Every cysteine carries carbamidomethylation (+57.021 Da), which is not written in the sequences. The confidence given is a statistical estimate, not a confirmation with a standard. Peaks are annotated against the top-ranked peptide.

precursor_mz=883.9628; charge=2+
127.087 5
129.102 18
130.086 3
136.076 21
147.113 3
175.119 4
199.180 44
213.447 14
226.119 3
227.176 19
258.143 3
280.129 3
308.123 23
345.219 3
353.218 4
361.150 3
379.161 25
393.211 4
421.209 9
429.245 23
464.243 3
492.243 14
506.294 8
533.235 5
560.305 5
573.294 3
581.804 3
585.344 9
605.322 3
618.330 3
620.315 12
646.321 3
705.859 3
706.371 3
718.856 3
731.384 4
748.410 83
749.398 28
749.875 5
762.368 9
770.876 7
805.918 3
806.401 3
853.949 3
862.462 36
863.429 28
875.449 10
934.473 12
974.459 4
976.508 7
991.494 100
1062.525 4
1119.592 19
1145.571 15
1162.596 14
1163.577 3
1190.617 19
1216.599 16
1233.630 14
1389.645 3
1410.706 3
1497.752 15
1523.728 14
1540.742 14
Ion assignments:
y1-H2O 129.102
y1-NH3 130.086
Imm-Y 136.076
y1 147.113
a2 199.180
b2 227.176
y2-NH3 258.143
int. SGY 308.123
b4-H2O 353.218
int. SGYA 379.161
int. ISGY 421.209
y4 429.245
y10-NH3++ 573.294
y10++ 581.804
y5 585.344
b6 605.322
y13-NH3++ 718.856
y6-NH3 731.384
y6 748.410
y14-NH3++ 762.368
y14++ 770.876
y7 863.429
precursor-NH3++ 875.449
y8 934.473
y9-NH3 974.459
y9 991.494
y10-NH3 1145.571
y10 1162.596
y11-NH3 1216.599
y11 1233.630
y14-NH3 1523.728
y14 1540.742
Match: IISGYAK(carb)GADYRPGQK [0.90]
Modified residues: carbamylation on K7; Precursor mass error: -0.0 ppm; Explained intensity: 69%; Cleavages seen: 10 of 15; Protein match: Transglutaminase-like domain-containing protein (DPMN_165243, A0A9D4EVQ6); Residues: 738-753; Observed mass: 1765.911 Da; Order not fixed by the main ion series: S3-Y5, P13-Q15

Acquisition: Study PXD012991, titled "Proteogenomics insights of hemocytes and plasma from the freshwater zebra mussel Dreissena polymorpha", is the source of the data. This one is from Dreissena polymorpha. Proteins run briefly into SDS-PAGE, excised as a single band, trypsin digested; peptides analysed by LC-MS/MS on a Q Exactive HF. Cleavage enzyme: trypsin.